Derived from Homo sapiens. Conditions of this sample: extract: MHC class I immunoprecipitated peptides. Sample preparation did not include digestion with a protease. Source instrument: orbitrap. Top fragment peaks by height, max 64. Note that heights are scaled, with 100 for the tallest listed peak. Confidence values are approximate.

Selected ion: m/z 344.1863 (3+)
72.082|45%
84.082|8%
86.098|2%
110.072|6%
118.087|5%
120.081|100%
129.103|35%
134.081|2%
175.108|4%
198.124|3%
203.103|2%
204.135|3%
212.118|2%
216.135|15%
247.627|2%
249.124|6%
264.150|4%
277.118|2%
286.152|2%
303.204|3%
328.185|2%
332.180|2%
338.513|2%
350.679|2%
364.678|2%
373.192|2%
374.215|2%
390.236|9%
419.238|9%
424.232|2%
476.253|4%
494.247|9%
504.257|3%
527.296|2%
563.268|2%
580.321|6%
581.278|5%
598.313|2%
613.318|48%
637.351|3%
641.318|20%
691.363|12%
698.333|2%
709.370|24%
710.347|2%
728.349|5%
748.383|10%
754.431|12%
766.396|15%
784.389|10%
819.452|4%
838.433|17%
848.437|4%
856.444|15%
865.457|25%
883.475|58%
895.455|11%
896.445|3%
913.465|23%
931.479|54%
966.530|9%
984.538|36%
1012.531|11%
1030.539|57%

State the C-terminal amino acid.
V = valine.

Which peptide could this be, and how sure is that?
FERAHSKGV
Confidence: 0.99

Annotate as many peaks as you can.
imm. V at 72.082, imm. K-NH3 at 84.082, imm. H at 110.072, y1 at 118.087, imm. F at 120.081, y2 at 175.108, internal SK-H2O at 198.124, internal SK at 216.135, a2 at 249.124, y5^2+ at 264.150, b2 at 277.118, internal ER at 286.152, y3 at 303.204, prec-NH3^3+ at 338.513, b6^2+ at 364.678, y4 at 390.236, internal AHSK at 424.232, internal ERAH at 494.247, b4 at 504.257, y5 at 527.296, y6-H2O at 580.321, a5 at 613.318, b5 at 641.318, b6 at 728.349, y7 at 754.431, b7-H2O at 838.433, b7 at 856.444, y8 at 883.475, b8-H2O at 895.455, b8-NH3 at 896.445, b8 at 913.465, prec at 1030.539

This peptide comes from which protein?
WD40 repeat-containing protein SMU1 (SMU1, Q2TAY7), residues 302 to 310.

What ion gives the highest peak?
Ion imm. F is the peak at m/z 120.081: the immonium ion of phenylalanine.